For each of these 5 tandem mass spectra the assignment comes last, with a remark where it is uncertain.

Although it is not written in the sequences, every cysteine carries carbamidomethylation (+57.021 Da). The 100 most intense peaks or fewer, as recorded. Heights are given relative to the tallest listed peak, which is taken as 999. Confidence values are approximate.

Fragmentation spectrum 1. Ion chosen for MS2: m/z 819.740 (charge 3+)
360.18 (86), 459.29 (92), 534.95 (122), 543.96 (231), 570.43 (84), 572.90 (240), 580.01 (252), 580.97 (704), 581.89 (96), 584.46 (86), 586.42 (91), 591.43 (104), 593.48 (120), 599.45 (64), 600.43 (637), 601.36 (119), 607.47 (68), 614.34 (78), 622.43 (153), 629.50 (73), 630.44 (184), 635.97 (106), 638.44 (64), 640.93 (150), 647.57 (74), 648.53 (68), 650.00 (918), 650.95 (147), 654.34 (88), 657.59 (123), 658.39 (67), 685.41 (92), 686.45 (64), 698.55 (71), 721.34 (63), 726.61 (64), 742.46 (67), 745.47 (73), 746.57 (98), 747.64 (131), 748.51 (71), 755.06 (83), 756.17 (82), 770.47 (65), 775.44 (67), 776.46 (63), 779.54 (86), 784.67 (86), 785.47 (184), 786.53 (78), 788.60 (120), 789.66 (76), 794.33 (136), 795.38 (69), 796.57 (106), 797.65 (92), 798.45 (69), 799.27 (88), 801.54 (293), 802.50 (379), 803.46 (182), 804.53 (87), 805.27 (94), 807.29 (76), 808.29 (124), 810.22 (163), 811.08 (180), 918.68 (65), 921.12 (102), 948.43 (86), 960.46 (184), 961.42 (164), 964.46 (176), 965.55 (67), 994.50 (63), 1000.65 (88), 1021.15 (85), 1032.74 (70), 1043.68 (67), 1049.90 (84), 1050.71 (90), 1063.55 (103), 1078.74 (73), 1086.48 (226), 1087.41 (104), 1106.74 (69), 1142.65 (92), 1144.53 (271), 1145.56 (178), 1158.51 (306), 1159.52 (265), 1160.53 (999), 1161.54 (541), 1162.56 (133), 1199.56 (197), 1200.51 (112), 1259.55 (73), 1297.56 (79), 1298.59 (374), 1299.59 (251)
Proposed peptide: AEQQLDKDSAIVPLYYYVNAR selected as M+1
Match probability: 0.65
Neutral mass: 2456.198 Da (M+1 peak)
Assigned peaks: y3 at 360.18; y4 at 459.29; y5 at 622.43; y7 at 948.43; y9 at 1158.51; y9++ at 580.01; y10++ at 629.50; y12++ at 721.34; y17++ at 1000.65; b10 at 1086.48; b10++ at 543.96; b11 at 1199.56; b11++ at 600.43; b12 at 1298.59; b12++ at 650.00; b13++ at 698.55; b14++ at 755.06; b12-H2O++ at 640.93; b11-H2O++ or y15+++ at 591.43; y6 or a7 at 785.47; b10 isotope at 1087.41; y9 isotope at 1159.52; b11 isotope at 1200.51; b12 isotope at 1299.59

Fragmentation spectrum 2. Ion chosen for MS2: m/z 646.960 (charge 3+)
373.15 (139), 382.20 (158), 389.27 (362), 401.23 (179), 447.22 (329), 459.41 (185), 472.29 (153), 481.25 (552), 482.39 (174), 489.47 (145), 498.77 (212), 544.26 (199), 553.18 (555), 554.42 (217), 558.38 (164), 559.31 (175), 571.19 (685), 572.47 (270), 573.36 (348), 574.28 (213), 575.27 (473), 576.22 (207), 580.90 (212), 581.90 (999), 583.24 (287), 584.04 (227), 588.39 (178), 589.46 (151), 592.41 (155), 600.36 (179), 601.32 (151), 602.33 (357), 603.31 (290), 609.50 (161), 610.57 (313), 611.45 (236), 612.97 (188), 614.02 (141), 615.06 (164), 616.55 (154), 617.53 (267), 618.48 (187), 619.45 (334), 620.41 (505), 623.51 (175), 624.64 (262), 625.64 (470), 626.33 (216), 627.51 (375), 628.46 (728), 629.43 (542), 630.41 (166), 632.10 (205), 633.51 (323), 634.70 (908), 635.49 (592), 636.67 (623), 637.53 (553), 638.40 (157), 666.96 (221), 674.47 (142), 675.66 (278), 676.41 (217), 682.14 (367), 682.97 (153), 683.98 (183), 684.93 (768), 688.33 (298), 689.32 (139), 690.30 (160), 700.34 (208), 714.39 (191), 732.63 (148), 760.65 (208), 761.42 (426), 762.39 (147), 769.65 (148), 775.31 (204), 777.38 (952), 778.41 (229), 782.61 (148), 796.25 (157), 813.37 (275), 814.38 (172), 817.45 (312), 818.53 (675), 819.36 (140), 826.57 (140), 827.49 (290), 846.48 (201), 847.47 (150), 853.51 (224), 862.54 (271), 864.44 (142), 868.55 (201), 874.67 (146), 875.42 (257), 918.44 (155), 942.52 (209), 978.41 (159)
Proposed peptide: ATIDGLENM[+15.9949]NSPEM[+31.9898]VAAK
Match probability: 0.35
Neutral mass: 1937.858 Da
Assigned peaks: y7 at 777.38; y8 at 864.44; y9 at 978.41; y11++ at 620.41; y12++ at 684.93; y15++ at 827.49; b4 at 401.23; b6 at 571.19; b7 at 700.34; b9++ at 481.25; b11++ at 581.90; y7 isotope at 778.41

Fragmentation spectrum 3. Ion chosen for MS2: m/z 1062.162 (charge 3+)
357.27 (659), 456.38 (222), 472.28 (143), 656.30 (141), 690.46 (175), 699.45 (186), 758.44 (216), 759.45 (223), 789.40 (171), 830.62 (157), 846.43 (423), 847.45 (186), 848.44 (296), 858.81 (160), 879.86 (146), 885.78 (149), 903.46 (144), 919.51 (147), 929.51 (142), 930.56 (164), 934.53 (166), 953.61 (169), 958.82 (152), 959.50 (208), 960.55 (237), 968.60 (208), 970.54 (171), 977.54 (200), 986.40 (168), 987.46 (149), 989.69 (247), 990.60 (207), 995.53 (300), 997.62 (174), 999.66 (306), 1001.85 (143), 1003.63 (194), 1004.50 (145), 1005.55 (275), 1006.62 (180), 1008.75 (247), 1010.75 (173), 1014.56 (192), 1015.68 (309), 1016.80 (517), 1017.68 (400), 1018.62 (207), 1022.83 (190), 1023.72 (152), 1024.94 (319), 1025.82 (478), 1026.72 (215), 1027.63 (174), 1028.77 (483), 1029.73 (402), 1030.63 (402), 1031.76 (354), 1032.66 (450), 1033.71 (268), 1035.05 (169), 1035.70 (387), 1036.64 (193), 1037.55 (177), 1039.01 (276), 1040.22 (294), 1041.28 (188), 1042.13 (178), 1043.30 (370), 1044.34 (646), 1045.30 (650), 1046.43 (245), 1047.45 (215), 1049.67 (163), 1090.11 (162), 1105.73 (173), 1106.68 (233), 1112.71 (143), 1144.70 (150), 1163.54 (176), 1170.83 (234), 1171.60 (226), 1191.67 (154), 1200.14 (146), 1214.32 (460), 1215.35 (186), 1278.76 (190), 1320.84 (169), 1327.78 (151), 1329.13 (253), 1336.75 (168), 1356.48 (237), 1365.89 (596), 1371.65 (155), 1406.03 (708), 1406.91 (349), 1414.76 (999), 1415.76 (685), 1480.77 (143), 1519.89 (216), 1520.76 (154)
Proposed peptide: VVSEITESN[+0.9840]GSSSMASVCGASLALM[+15.9949]DAGVPIK
Match probability: 0.80
Neutral mass: 3183.464 Da
Assigned peaks: y3 at 357.27; y4 at 456.38; y7 at 699.45; y8 at 846.43; y9 at 959.50; y20++ at 997.62; y24++ at 1170.83; y25++ at 1214.32; y27++ at 1329.13; b7 at 758.44; b9 at 960.55; b12 at 1191.67; b15 at 1480.77; b27++ at 1336.75; b29++ at 1414.76; b31++ at 1519.89; b27-H2O++ at 1327.78; y26++ or b13 at 1278.76; y8 isotope at 847.45

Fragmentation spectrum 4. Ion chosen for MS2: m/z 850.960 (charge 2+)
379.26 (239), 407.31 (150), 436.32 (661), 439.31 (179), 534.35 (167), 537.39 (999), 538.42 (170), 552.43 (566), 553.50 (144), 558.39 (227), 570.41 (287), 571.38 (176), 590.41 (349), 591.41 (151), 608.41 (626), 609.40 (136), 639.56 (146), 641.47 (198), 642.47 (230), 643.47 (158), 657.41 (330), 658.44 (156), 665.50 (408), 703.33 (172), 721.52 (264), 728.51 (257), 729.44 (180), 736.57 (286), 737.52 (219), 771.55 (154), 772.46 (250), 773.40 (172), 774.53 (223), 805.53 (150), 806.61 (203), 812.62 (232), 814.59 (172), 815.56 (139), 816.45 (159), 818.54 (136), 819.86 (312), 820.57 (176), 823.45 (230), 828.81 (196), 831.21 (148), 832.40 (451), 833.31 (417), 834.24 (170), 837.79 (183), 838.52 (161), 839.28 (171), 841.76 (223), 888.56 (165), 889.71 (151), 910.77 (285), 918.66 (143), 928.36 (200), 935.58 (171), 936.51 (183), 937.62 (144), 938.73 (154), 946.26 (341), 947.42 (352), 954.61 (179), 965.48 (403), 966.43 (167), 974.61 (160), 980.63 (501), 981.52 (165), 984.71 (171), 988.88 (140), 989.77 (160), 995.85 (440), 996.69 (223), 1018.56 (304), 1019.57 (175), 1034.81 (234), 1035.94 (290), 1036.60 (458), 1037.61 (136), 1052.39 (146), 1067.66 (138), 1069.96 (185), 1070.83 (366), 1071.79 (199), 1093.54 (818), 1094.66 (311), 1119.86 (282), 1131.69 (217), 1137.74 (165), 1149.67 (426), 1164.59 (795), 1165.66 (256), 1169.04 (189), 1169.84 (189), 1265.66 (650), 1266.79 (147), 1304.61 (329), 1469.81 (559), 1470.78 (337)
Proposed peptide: [+26.0157]-EGILLIADEIATGFGR
Match probability: 0.90
Modified residues: an acetaldehyde adduct on the N-terminus; Monoisotopic mass: 1699.9145 Da; Backbone bonds with an ion: 10 of 15; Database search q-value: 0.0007; Neutral mass: 1699.905 Da
Assigned peaks: y3 at 379.26; y4 at 436.32; y5 at 537.39; y6 at 608.41; y7 at 721.52; y9 at 965.48; y10 at 1036.60; y11 at 1149.67; b4 at 439.31; b5 at 552.43; b6 at 665.50; b7 at 736.57; b9 at 980.63; b11 at 1164.59; b12 at 1265.66; b14 at 1469.81; y11-H2O at 1131.69; b5-H2O at 534.35; y5 isotope at 538.42; b5 isotope at 553.50; y6 isotope at 609.40; y9 isotope at 966.43; b9 isotope at 981.52; y10 isotope at 1037.61; b11 isotope at 1165.66; b12 isotope at 1266.79; b14 isotope at 1470.78

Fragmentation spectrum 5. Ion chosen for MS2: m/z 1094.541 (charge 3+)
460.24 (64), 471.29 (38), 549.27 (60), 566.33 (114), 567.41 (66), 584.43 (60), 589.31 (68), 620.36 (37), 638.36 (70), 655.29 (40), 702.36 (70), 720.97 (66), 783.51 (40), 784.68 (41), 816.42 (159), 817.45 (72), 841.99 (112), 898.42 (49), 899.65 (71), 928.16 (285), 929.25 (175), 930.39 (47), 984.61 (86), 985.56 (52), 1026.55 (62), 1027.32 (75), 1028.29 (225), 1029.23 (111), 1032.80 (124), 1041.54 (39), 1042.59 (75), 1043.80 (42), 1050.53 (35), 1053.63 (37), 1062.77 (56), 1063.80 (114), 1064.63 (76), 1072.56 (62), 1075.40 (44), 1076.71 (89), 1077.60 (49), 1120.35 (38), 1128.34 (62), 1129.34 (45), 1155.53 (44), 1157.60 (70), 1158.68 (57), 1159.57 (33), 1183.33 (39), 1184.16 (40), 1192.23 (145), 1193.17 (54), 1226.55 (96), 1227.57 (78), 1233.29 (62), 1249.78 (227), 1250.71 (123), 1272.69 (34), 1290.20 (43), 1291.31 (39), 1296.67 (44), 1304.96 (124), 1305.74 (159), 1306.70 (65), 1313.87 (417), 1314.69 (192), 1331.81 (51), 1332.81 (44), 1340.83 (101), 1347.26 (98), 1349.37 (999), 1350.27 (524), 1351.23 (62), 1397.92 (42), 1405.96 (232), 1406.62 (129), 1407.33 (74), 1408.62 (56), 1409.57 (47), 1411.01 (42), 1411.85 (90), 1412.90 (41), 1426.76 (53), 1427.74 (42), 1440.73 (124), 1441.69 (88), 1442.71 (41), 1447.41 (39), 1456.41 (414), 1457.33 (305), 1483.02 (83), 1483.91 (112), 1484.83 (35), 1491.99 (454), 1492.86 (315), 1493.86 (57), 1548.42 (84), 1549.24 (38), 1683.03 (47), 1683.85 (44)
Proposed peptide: NALATLAQDQEASLGDNKPADDLLNLEGLDR selected as M+1
Match probability: 0.85
Modified residues: none; Monoisotopic mass: 3279.6219 Da; Backbone bonds with an ion: 23 of 30; Neutral mass: 3280.601 Da (M+1 peak)
Assigned peaks: y4 at 460.24; y5 at 589.31; y6 at 702.36; y7 at 816.42; y9 at 1042.59; y10 at 1157.60; y11 at 1272.69; y13 at 1440.73; y15++ at 841.99; y17++ at 928.16; y18++ at 984.61; y19++ at 1028.29; y20++ at 1063.80; y22++ at 1192.23; y23++ at 1249.78; y24++ at 1313.87; y25++ at 1349.37; y26++ at 1405.96; y27++ at 1456.41; y28++ at 1491.99; y29++ at 1548.42; y29+++ at 1032.80; b5 at 471.29; b6 at 584.43; b7 at 655.29; b8 at 783.51; b9 at 898.42; b10 at 1026.55; b11 at 1155.53; b12 at 1226.55; b14 at 1426.76; b15 at 1483.91; b24++ at 1233.29; b25++ at 1290.20; y28-H2O++ at 1483.02; b6-H2O at 566.33; b7-NH3 at 638.36; y7 isotope at 817.45; y10 isotope at 1158.68; b12 isotope at 1227.57; b14 isotope at 1427.74; y13 isotope at 1441.69; b15 isotope at 1484.83

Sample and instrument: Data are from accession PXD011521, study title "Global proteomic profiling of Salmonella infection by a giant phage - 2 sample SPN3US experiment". The study profiles the proteome of Salmonella enterica serovar Typhimurium cells infected with the giant phage SPN3US. It compares them with an uninfected culture at 20 minutes post infection. Each sample's gel lane was cut into six slices that were analysed separately. Digestion enzyme: trypsin. The spectra were recorded on LTQ Orbitrap Velos. Fragment tolerance: 0.5 m/z.